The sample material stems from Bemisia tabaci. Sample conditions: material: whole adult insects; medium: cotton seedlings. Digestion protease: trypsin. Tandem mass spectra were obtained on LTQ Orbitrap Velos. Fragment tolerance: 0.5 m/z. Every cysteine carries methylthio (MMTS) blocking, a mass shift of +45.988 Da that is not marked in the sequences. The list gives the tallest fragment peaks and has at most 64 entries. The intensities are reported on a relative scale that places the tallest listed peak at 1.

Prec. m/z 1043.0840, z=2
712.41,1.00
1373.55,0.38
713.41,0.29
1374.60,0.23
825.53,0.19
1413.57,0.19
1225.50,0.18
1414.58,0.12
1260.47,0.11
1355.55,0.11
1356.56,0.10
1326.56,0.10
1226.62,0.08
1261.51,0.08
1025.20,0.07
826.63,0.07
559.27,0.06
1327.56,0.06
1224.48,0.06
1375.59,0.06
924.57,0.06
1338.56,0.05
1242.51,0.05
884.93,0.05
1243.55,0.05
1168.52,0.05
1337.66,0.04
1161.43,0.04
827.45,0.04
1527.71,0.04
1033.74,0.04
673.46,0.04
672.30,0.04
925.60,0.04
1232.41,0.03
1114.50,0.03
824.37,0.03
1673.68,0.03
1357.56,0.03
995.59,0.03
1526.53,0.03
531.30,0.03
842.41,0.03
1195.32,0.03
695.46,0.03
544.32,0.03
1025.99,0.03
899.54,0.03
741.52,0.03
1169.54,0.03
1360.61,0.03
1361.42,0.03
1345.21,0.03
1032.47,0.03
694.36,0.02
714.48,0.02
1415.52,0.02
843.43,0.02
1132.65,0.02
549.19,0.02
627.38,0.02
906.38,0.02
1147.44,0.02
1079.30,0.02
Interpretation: LGALGFLSTGDEVIPANLGLK
Match probability: 0.99
Formula: C95H157N23O29
Mass error: +0.8 ppm
Intensity explained: 78%
Backbone bonds with an ion: 11 of 20
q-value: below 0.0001
Taxon: Bemisia tabaci
Neutral mass: 2084.153 Da
Order not fixed by the main ion series: L1-G5, P15-A16, N17-K21
Ion assignments: 712.41: y7, 1373.55: b14, 713.41: y7 isotope, 1374.60: b14 isotope, 825.53: y8, 1413.57: y14, 1225.50: y12, 1414.58: y14 isotope, 1260.47: b13, 1355.55: b14-18, 1356.56: b14-18 isotope, 1326.56: y13, 1226.62: y12 isotope, 1261.51: b13 isotope, 826.63: y8 isotope, 559.27: b6, 1327.56: y13 isotope, 924.57: y9, 1242.51: b13-18, 1243.55: b13-18 isotope, 1168.52: y11, 1161.43: b12, 672.30: b7, 925.60: y9 isotope, 1673.68: y16, 842.41: b9-18, 544.32: y5, 1169.54: y11 isotope, 1032.47: b11, 694.36: y7-18, 906.38: y9-18